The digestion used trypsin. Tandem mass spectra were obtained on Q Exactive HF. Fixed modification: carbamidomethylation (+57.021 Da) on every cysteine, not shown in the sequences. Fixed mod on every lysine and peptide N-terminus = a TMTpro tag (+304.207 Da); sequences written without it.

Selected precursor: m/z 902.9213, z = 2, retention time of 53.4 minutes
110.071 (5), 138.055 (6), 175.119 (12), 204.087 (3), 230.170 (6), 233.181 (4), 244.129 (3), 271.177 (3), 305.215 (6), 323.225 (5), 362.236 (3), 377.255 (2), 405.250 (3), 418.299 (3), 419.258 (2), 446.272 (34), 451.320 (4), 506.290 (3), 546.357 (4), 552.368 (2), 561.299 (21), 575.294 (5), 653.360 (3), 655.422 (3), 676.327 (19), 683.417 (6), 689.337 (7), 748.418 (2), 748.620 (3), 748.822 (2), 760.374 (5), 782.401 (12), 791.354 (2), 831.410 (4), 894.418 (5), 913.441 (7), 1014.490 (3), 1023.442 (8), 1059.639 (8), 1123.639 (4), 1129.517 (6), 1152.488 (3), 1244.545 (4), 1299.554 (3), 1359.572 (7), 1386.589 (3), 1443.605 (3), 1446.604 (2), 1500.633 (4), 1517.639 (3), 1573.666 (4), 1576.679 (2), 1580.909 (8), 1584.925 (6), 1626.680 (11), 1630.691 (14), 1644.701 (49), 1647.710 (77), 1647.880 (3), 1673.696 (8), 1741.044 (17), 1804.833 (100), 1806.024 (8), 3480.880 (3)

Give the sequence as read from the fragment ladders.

The precursor ion at m/z 902.9213 carries charge 2+, so its neutral mass is 1803.828 Da.

y series, reading in from the C-terminus, initial value water plus a proton (19.018):
y1 175.119: +156.101 = R
y ion 446.272: +271.153 = residues left unassigned
y ion 561.299: +115.027 = D
y ion 676.327: +115.028 = D
y ion 791.354: +115.027 = D
y ion 1023.442: +232.088 = maybe M + T; order not shown
y ion 1152.488: +129.046 = E
y ion 1299.554: +147.066 = F
y ion 1386.589: +87.035 = S
y ion 1443.605: +57.016 = G
Final y -> MH+: 361.23 = G with the terminal +304.21

Reading from the N-terminal end, the b series starts at a proton (1.007):
b1 362.236: +361.229 = G with the terminal +304.21
b2 419.258: +57.022 = G
b3 506.290: +87.032 = S
b4 653.360: +147.070 = F
b5 782.401: +129.041 = E
b6 913.441: +131.040 = M
b7 1014.490: +101.049 = T
b8 1129.517: +115.027 = D
b9 1244.545: +115.028 = D
b10 1359.572: +115.027 = D
b11 1446.604: +87.032 = S
b12 1517.639: +71.035 = A
Beyond the last b ion, up to the whole peptide (MH+, less water): 269.19 = maybe L/I + R; order not shown

Across the two ladders, b 1517.639 to the complement of y 175.119: 113.08 = L/I

Result: GGSFEMTDDDSAIR, 1803.827 Da (calculated). Note that the steps do not separate L from I.

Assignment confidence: 0.99
Assigned peaks: 175.119 [y1+], 271.177 [y2-NH3+], 305.215 [cleaved tag], 362.236 [b1+], 419.258 [b2+], 446.272 [y4+], 506.290 [b3+], 561.299 [y5+], 653.360 [b4+], 676.327 [y6+], 782.401 [b5+], 791.354 [y7+], 913.441 [b6+], 1014.490 [b7+], 1023.442 [y9+], 1129.517 [b8+], 1152.488 [y10+], 1244.545 [b9+], 1299.554 [y11+], 1359.572 [b10+], 1386.589 [y12+], 1443.605 [y13+], 1446.604 [b11+], 1517.639 [b12+], 1804.833 [p+]